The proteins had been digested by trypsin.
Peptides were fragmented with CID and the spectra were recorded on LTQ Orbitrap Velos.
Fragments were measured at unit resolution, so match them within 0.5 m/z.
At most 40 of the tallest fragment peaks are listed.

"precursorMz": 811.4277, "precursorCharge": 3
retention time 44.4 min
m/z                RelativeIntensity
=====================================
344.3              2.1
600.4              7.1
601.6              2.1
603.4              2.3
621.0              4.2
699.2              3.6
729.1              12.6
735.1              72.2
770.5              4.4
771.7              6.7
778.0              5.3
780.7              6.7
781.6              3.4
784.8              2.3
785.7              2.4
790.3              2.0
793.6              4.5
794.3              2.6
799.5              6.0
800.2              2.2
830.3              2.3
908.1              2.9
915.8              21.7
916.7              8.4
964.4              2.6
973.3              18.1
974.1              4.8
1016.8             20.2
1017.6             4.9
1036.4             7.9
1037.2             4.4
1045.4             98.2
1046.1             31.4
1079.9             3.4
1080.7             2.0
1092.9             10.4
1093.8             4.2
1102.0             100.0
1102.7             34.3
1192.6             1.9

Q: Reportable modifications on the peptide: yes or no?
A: No, nothing to report.

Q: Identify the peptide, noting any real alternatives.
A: TELGSDGNVYGVKDQVGIPLDKK (99%)

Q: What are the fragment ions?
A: {"344.3": "b3", "600.4": "y5", "601.6": "y5 isotope", "603.4": "b6", "621.0": "y11 2+", "699.2": "y13 2+", "729.1": "y21-H2O 3+ or y21-NH3 3+", "735.1": "y21 3+", "770.5": "y7", "778.0": "y22 3+", "780.7": "y14 2+", "830.3": "y15 2+", "908.1": "b18-H2O 2+", "915.8": "y17 2+", "973.3": "y18 2+", "1016.8": "y19 2+", "1045.4": "y20 2+", "1079.9": "b21 2+", "1092.9": "y21-H2O 2+", "1102.0": "y21 2+", "1192.6": "b12"}

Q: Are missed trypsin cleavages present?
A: missed=2; after K13 and K22.

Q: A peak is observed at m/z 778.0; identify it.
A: The m/z 778.0 peak is y22 3+, meaning the last 22 residues (ELGSDGNVYGVKDQVGIPLDKK), charge 3+.

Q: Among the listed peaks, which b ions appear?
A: b3, b6, b12 and b21.